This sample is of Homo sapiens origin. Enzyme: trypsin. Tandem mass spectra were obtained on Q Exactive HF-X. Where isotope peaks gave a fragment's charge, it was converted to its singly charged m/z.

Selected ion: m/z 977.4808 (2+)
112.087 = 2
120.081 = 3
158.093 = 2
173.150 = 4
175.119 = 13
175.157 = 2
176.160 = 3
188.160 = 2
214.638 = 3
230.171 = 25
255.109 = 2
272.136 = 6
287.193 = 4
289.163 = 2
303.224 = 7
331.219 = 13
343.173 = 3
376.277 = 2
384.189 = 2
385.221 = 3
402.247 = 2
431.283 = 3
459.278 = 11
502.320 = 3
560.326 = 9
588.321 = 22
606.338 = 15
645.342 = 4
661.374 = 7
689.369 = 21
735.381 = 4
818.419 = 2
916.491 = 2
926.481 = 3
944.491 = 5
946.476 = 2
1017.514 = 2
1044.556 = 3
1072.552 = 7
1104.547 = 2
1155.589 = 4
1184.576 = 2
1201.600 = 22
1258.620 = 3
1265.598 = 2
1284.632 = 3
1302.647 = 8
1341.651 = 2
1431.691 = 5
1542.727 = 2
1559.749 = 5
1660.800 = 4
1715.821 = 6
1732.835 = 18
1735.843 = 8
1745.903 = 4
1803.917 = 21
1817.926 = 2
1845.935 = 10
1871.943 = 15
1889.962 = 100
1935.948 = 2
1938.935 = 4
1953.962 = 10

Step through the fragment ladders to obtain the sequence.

Precursor (2+) at m/z 977.4808: neutral mass 1952.947 Da.

y ladder (C-terminus first), start = water + proton (19.018):
y1 175.119: +156.101 = R
y2 289.163: +114.044 = N
y3 402.247: +113.084 = L/I
y5 606.338: +204.091 = maybe F + G; order not shown
y6 735.381: +129.043 = E
y? 1265.598: +530.217 = a gap, not read here
Step from the final y ion to the whole peptide (MH+): 688.36 = a gap, not read here

b series, read from the N-terminus, starting from a proton (1.007):
b1 331.219: +330.212 = T with the terminal +229.16
b2 459.278: +128.059 = Q
b3 588.321: +129.043 = E
b4 689.369: +101.048 = T
b? 944.491: +255.122 = a gap, not read here
b? 1072.552: +128.061 = Q

The complement of y 735.381 lies 147.03 from b 1072.552: M(+15.99)

These steps get as far as (tmt)-TQET[255.122]QM(ox)E[204.091]LNR, leaving the gaps open. L stands for leucine or isoleucine, which have the same mass.

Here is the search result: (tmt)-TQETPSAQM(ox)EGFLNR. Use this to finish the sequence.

255.122: PSA, 255.122 by calculation
204.091: GF, 204.090 by calculation
Peptide mass: 1952.946 Da (calculated).

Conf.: confident, 99%
Identified fragments: 112.087 (imm R-NH3); 120.081 (imm F); 158.093 (y1-NH3); 175.119 (y1); 230.171 (intact tag); 272.136 (y2-NH3); 289.163 (y2); 303.224 (a1); 331.219 (b1); 384.189 (internal-PSAQ); 385.221 (y3-NH3); 402.247 (y3); 431.283 (a2); 459.278 (b2); 560.326 (a3); 588.321 (b3); 606.338 (y5); 661.374 (a4); 689.369 (b4); 735.381 (y6); 818.419 (y7-CH4SO); 916.491 (a7); 926.481 (b7-H2O); 944.491 (b7); 946.476 (y8-CH4SO); 1017.514 (y9-CH4SO); 1044.556 (a8); 1072.552 (b8); 1104.547 (y10-CH4SO); 1155.589 (b9-CH4SO); 1201.600 (y11-CH4SO); 1265.598 (y11); 1284.632 (b10-CH4SO); 1302.647 (y12-CH4SO); 1341.651 (b11-CH4SO); 1431.691 (y13-CH4SO); 1559.749 (y14-CH4SO); 1953.962 (prec)